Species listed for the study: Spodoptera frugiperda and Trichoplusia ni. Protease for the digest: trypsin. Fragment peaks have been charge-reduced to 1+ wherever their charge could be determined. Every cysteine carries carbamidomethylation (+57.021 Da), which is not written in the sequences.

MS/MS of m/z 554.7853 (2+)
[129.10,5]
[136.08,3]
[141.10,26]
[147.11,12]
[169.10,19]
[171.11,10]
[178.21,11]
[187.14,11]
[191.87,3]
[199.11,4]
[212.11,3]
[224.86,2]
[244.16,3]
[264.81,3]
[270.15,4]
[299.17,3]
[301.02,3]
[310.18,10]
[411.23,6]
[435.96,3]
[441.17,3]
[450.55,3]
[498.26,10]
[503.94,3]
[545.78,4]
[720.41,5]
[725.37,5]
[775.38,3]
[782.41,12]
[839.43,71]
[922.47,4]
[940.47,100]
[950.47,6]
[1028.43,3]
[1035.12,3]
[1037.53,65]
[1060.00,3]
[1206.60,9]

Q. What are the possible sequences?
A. APTGGNLSTYK
Estimated confidence: 0.99

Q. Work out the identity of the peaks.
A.
  129.10 y(1)-H2O
  136.08 imm(Y)
  141.10 a(2)
  147.11 y(1)
  169.10 b(2)
  171.11 int. PT-CO
  199.11 int. PT
  270.15 b(3)
  310.18 y(2)
  411.23 y(3)
  498.26 y(4)
  545.78 prec-H2O++
  782.41 y(7)
  839.43 y(8)
  922.47 y(9)-H2O
  940.47 y(9)
  1037.53 y(10)

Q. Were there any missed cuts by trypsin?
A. There are none.

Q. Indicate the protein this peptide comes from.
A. Proteasome-associated protein ECM29 homolog isoform X1 (LOC118282409, A0A9R0DLS0, Spodoptera frugiperda), residues 1102 to 1112; it is shared, with other genes numbering 2.

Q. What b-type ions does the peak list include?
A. b2 and b3.